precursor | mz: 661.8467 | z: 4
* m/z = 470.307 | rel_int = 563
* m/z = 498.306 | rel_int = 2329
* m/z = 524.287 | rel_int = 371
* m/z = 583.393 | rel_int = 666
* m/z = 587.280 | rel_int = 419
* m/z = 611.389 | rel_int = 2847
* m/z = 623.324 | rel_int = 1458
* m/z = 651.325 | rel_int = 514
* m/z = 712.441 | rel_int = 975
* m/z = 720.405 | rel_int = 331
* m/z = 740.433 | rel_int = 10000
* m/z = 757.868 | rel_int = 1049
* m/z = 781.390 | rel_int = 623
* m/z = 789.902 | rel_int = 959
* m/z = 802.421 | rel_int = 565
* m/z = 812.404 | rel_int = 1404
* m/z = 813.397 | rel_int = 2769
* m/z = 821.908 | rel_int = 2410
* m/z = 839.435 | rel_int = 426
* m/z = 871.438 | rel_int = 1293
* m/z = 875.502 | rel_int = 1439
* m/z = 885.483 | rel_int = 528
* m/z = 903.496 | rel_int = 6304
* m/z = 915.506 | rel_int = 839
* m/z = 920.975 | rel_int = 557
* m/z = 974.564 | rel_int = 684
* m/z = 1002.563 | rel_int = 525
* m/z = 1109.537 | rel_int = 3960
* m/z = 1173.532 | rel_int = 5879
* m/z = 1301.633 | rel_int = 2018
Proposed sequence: RDILLEYVQNVKPEFM[+15.9949]EMFVK (moderate); or RDILLEYVQNVKPEFMEM[+15.9949]FVK (very low)
Precursor neutral mass: 2643.358 Da
Explained peaks for the leading candidate: 524.287: y4, 1173.532: y9, 587.280: y9^2, 1301.633: y10, 651.325: y10^2, 757.868: y12^2, 821.908: y13^2, 871.438: y14^2, 498.306: b4, 611.389: b5, 740.433: b6, 903.496: b7, 1002.563: b8, 1109.537: y9-CH4SO, 789.902: y13-CH4SO^2, 813.397: y13-NH3^2, 839.435: y14-CH4SO^2, 885.483: b7-H2O, 470.307: a4, 583.393: a5, 712.441: a6, 875.502: a7, 974.564: a8

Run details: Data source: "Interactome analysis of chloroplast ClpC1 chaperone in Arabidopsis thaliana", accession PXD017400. The sample comes from Arabidopsis thaliana. Sample conditions: material: rosette leaf, StrepTactin affinity eluate. The peptides result from digestion with trypsin. Mass spectrometer: Q Exactive.